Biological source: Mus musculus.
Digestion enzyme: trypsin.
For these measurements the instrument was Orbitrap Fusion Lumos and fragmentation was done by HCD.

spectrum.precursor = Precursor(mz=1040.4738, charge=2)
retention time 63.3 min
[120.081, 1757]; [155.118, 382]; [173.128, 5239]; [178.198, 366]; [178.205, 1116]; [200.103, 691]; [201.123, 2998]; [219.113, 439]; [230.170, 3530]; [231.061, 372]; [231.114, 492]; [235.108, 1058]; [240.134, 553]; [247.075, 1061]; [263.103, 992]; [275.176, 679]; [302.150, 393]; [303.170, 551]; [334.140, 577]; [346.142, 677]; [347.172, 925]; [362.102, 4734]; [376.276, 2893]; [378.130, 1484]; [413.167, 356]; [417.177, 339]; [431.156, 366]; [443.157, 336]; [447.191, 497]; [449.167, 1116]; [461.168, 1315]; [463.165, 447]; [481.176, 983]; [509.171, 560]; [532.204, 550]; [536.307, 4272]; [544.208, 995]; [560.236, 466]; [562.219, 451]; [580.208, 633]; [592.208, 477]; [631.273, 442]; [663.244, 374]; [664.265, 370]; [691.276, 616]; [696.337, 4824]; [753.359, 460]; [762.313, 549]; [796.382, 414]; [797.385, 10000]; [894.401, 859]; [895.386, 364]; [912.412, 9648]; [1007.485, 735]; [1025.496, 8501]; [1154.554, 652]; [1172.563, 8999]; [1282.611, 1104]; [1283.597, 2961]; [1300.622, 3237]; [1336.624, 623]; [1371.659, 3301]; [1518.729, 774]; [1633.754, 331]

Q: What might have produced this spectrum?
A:
1. TVMDDFAQFLDTC(cam)C(cam)K(tmt)	99%

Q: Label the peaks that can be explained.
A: 376.276 [y1+], 536.307 [y2+], 696.337 [y3+], 797.385 [y4+], 912.412 [y5+], 1025.496 [y6+], 1172.563 [y7+], 1300.622 [y8+], 1371.659 [y9+], 1518.729 [y10+], 1633.754 [y11+], 201.123 [b2+], 447.191 [b4+], 562.219 [b5+], 894.401 [y5-H2O+], 895.386 [y5-NH3+], 1007.485 [y6-H2O+], 1154.554 [y7-H2O+], 1282.611 [y8-H2O+], 1283.597 [y8-NH3+], 544.208 [b5-H2O+], 691.276 [b6-H2O+], 762.313 [b7-H2O+], 173.128 [a2+], 200.103 [internal AQ], 219.113 [internal FA], 231.061 [internal DD], 235.108 [internal DF-CO], 247.075 [internal MD], 263.103 [internal DF], 334.140 [internal DFA], 346.142 [internal VMD], 347.172 [internal FAQ], 362.102 [internal MDD], 378.130 [internal DDF], 449.167 [internal DDFA], 461.168 [internal VMDD], 509.171 [internal MDDF], 120.081 [Imm-F], 230.170 [whole tag]

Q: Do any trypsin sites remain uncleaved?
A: No missed sites.

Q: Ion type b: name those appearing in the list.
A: b2, b4 and b5.

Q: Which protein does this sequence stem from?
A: Albumin (Alb, P07724), residues 570 to 584.

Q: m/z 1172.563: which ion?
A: The identity of the m/z 1172.563 peak is y7+: the last 7 residues (FLDTCCK), charge 1+.